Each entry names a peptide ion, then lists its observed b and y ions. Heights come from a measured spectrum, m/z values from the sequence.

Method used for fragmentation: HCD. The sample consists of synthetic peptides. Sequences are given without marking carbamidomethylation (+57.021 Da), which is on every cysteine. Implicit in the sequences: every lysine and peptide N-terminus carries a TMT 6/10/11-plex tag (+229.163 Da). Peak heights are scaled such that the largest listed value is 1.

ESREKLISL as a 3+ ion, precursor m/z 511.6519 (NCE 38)
132.102: 0.43 (y_1)
219.134: 1.00 (y_2)
301.677: 0.33 (b_3^2)
332.218: 0.07 (y_3)
359.213: 0.66 (b_1)
366.198: 0.12 (b_4^2)
446.245: 0.10 (b_2)
544.355: 0.03 (y_7^2)
587.871: 0.64 (y_8^2)
601.369: 0.09 (b_6^2)
657.911: 0.05 (b_7^2)
731.389: 0.03 (b_4)
802.560: 0.05 (y_5)
931.603: 0.03 (y_6)

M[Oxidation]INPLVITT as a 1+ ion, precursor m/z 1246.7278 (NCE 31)
221.113: 0.01 (y_2)
377.206: 0.33 (b_1)
490.290: 0.25 (b_2)
604.333: 0.85 (b_3)
643.403: 0.10 (y_6)
701.385: 0.12 (b_4)
757.445: 0.01 (y_7)
814.469: 0.75 (b_5)
913.538: 1.00 (b_6)
1026.622: 0.45 (b_7)
1127.670: 0.14 (b_8)

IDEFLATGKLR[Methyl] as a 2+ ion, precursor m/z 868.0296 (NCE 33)
189.135: 0.61 (y_1)
302.219: 0.07 (y_2)
343.254: 0.57 (b_1)
458.281: 1.00 (b_2)
574.871: 0.06 (y_8^2)
587.324: 0.50 (b_3)
639.393: 0.54 (y_9^2)
696.906: 0.08 (y_10^2)
716.498: 0.15 (y_4)
717.424: 0.10 (b_9^2)
734.392: 0.33 (b_4)
773.966: 0.17 (b_10^2)
847.476: 0.40 (b_5)
888.583: 0.41 (y_6)
918.513: 0.16 (b_6)
1001.667: 0.24 (y_7)
1019.561: 0.09 (b_7)
1148.735: 0.27 (y_8)
1277.778: 0.43 (y_9)
1392.805: 0.44 (y_10)
1433.840: 0.09 (b_9)
1546.925: 0.12 (b_10)

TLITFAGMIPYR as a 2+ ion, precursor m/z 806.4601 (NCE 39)
175.119: 0.62 (y_1)
331.218: 0.87 (b_1)
338.182: 0.04 (y_2)
435.235: 0.59 (y_3)
444.302: 1.00 (b_2)
548.319: 0.12 (y_4)
557.386: 0.55 (b_3)
658.434: 0.40 (b_4)
679.360: 0.04 (y_5)
736.381: 0.18 (y_6)
805.502: 0.24 (b_5)
807.418: 0.23 (y_7)
876.539: 0.23 (b_6)
933.561: 0.80 (b_7)
954.487: 0.23 (y_8)
1055.534: 0.57 (y_9)
1064.601: 0.39 (b_8)
1168.618: 0.40 (y_10)
1177.685: 0.14 (b_9)
1281.702: 0.31 (y_11)

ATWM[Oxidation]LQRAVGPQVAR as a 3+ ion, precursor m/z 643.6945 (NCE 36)
175.119: 1.00 (y_1)
246.156: 0.14 (y_2)
285.672: 0.08 (y_5^2)
301.207: 0.29 (b_1)
314.182: 0.05 (y_6^2)
345.224: 0.08 (y_3)
402.255: 0.26 (b_2)
473.283: 0.02 (y_4)
477.286: 0.05 (y_9^2)
541.315: 0.08 (y_10^2)
566.810: 0.08 (b_7^2)
570.336: 0.32 (y_5)
588.334: 0.31 (b_3)
597.857: 0.12 (y_11^2)
602.329: 0.07 (b_8^2)
627.357: 0.75 (y_6)
651.863: 0.12 (b_9^2)
671.375: 0.41 (y_12^2)
680.374: 0.21 (b_10^2)
726.426: 0.34 (y_7)
735.370: 0.18 (b_4)
792.930: 0.19 (b_12^2)
797.463: 0.44 (y_8)
814.938: 0.03 (y_14^2)
842.464: 0.06 (b_13^2)
848.454: 0.07 (b_5)
877.982: 0.04 (b_14^2)

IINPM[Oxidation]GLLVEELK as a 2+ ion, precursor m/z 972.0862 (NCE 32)
343.254: 0.69 (b_1)
376.276: 0.38 (y_1)
456.338: 0.69 (b_2)
489.360: 0.28 (y_2)
570.381: 1.00 (b_3)
618.402: 0.21 (y_3)
667.434: 0.04 (b_4)
687.399: 0.16 (y_10^2)
744.421: 0.03 (y_11^2)
747.445: 0.28 (y_4)
814.469: 0.05 (b_5)
846.513: 0.22 (y_5)
871.491: 0.05 (b_6)
959.597: 0.21 (y_6)
984.575: 0.10 (b_7)
1072.682: 0.07 (y_7)
1097.659: 0.09 (b_8)
1129.703: 0.21 (y_8)
1196.727: 0.08 (b_9)
1276.738: 0.02 (y_9)
1325.770: 0.04 (b_10)
1373.791: 0.33 (y_10)
1454.813: 0.07 (b_11)
1487.834: 0.16 (y_11)
1567.897: 0.04 (b_12)
1600.918: 0.13 (y_12)

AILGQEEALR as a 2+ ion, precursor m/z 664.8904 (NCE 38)
175.119: 0.94 (y_1)
288.203: 0.08 (y_2)
301.207: 1.00 (b_1)
359.240: 0.45 (y_3)
414.291: 0.72 (b_2)
488.283: 0.33 (y_4)
527.375: 0.50 (b_3)
584.397: 0.24 (b_4)
617.325: 0.06 (y_5)
712.456: 0.35 (b_5)
745.384: 0.04 (y_6)
802.405: 0.32 (y_7)
841.498: 0.27 (b_6)
915.489: 0.32 (y_8)
970.541: 0.24 (b_7)
1028.573: 0.21 (y_9)
1041.578: 0.18 (b_8)
1154.662: 0.07 (b_9)

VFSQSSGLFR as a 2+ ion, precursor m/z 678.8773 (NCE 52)
175.119: 1.00 (y_1)
322.187: 0.14 (y_2)
329.239: 0.95 (b_1)
435.271: 0.03 (y_3)
476.307: 0.37 (b_2)
492.293: 0.06 (y_4)
563.339: 0.26 (b_3)
579.325: 0.04 (y_5)
666.357: 0.04 (y_6)
691.398: 0.12 (b_4)
778.430: 0.05 (b_5)
794.416: 0.01 (y_7)
865.462: 0.04 (b_6)
881.448: 0.02 (y_8)
922.483: 0.02 (b_7)

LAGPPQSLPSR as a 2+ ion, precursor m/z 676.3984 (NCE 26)
175.119: 0.24 (y_1)
343.254: 0.79 (b_1)
359.204: 0.34 (y_3)
414.291: 0.64 (b_2)
441.246: 0.08 (y_8^2)
471.313: 0.48 (b_3)
559.320: 0.07 (y_5)
568.366: 0.06 (b_4)
784.431: 0.09 (y_7)
793.477: 0.10 (b_6)
880.509: 0.16 (b_7)
881.484: 0.48 (y_8)
938.505: 0.69 (y_9)
993.593: 0.57 (b_8)
1009.543: 1.00 (y_10)
1177.678: 0.13 (b_10)

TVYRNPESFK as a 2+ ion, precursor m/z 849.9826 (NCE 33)
331.218: 0.25 (b_1)
376.276: 1.00 (y_1)
430.286: 0.37 (b_2)
523.344: 0.17 (y_2)
545.298: 0.07 (b_7^2)
588.814: 0.06 (b_8^2)
593.350: 0.14 (b_3)
610.376: 0.53 (y_3)
635.343: 0.12 (y_8^2)
662.348: 0.12 (b_9^2)
684.877: 0.06 (y_9^2)
749.451: 0.29 (b_4)
836.472: 0.71 (y_5)
863.494: 0.45 (b_5)
950.514: 0.26 (y_6)
1089.589: 0.30 (b_7)
1176.621: 0.08 (b_8)
1323.689: 0.12 (b_9)

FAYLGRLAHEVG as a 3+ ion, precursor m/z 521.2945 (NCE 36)
175.108: 0.07 (y_2)
377.239: 0.04 (b_1)
448.276: 0.10 (b_2)
469.276: 0.08 (b_6^2)
525.819: 0.10 (b_7^2)
561.337: 1.00 (b_8^2)
611.339: 0.12 (b_3)
629.867: 0.85 (b_9^2)
694.388: 0.28 (b_10^2)
724.423: 0.02 (b_4)
781.445: 0.04 (b_5)
838.453: 0.02 (y_8)
937.546: 0.02 (b_6)
1121.667: 0.05 (b_8)

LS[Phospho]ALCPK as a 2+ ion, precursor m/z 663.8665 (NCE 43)
343.254: 0.25 (b_1)
376.276: 0.27 (y_1)
473.328: 1.00 (y_2)
510.253: 0.03 (b_2)
633.359: 0.24 (y_3)
746.443: 0.16 (y_4)
817.480: 0.06 (y_5)

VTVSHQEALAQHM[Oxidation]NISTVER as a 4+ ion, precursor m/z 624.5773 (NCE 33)
175.119: 0.37 (y_1)
304.162: 0.03 (y_2)
329.239: 0.07 (b_1)
377.226: 0.40 (b_5^2)
403.230: 0.07 (y_3)
430.286: 0.07 (b_2)
441.256: 0.77 (b_6^2)
483.240: 0.03 (y_8^2)
504.278: 0.17 (y_4)
505.777: 0.57 (b_7^2)
510.946: 0.33 (b_12^3)
529.355: 0.20 (b_3)
541.296: 0.87 (b_8^2)
551.769: 0.30 (y_9^2)
559.958: 0.27 (b_13^3)
591.310: 1.00 (y_5)
597.838: 0.57 (b_9^2)
597.972: 0.33 (b_14^3)
616.387: 0.80 (b_4)
627.307: 0.13 (y_16^3)
633.356: 0.57 (b_10^2)
635.667: 0.10 (b_15^3)
651.317: 0.10 (y_11^2)
697.385: 0.57 (b_11^2)
704.394: 0.23 (y_6)
707.859: 0.13 (y_12^2)
743.378: 0.20 (y_13^2)
753.446: 0.30 (b_5)
765.915: 0.10 (b_12^2)
807.899: 0.23 (y_14^2)
818.437: 0.60 (y_7)
871.928: 0.10 (y_15^2)
896.454: 0.03 (b_14^2)
965.472: 0.17 (y_8)
1102.531: 0.07 (y_9)

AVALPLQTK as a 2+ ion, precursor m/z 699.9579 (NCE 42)
301.207: 0.52 (b_1)
376.276: 0.21 (y_1)
400.276: 0.56 (b_2)
471.313: 1.00 (b_3)
477.323: 0.25 (y_2)
584.397: 0.42 (b_4)
605.382: 0.17 (y_3)
681.450: 0.02 (b_5)
718.466: 0.07 (y_4)
794.534: 0.03 (b_6)
815.519: 0.53 (y_5)
922.592: 0.02 (b_7)
928.603: 0.07 (y_6)
999.640: 0.05 (y_7)
1098.708: 0.02 (y_8)